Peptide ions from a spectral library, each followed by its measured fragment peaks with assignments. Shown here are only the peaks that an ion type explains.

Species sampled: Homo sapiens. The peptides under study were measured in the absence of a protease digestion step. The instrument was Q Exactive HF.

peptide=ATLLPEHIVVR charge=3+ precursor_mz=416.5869
110.07 83 immonium H
145.10 74 a2
173.09 34 b2
175.12 28 y1
268.17 25 b3-H2O
312.20 54 y5++
373.25 37 y3
376.72 28 y6++
425.25 100 y7++
481.80 26 y8++
486.34 47 y4
623.40 33 y5
849.49 82 y7
Assignment confidence: very high, 99%